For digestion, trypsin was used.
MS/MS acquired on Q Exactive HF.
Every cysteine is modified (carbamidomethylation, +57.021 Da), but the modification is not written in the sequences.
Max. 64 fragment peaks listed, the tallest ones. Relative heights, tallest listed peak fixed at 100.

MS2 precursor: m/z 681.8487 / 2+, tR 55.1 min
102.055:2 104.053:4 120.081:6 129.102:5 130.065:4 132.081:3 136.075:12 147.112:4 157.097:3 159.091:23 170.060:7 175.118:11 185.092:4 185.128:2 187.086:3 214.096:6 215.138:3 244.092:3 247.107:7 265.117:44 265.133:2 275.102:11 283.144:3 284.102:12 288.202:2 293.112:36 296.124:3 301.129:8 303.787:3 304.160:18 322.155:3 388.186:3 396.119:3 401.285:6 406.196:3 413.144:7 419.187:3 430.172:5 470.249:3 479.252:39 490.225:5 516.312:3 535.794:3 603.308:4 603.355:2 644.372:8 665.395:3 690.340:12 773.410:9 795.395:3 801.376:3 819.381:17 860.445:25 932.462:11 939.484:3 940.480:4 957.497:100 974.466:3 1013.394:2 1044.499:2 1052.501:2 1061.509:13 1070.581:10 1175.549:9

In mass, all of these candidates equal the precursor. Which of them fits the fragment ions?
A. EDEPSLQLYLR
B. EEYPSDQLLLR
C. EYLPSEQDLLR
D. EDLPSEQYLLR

EYLPSEQDLLR, candidate C. Matches among the b and y ions: 2 for A, 3 for B, 13 for C and 3 for D.

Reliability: 0.99
Peak labels:
- y8, 957.497
- a2, 265.117
- y8^2+, 479.252
- b2, 293.112
- y7, 860.445
- Y immonium, 136.075
- y1, 175.118
- b2-H2O, 275.102
- y9, 1070.581
- y6, 773.410
- y5, 644.372
- y3, 401.285
- internal PS, 185.092
- internal QD, 244.092
- y9^2+, 535.794
- y4, 516.312
- y8-H2O^2+, 470.249
- y8-H2O, 939.484
- internal PS-CO, 157.097
- b3, 406.196
- b3-H2O, 388.186
- a1, 102.055
- y2, 288.202
Further peaks fit a co-eluting peptide: WNELESLADER (2+), giving b2 301.129, y2 304.160, y3 419.187, b3 430.172, y4 490.225, y5 603.308, y6 690.340, y7 819.381, y8 932.462, y9 1061.509, y10 1175.549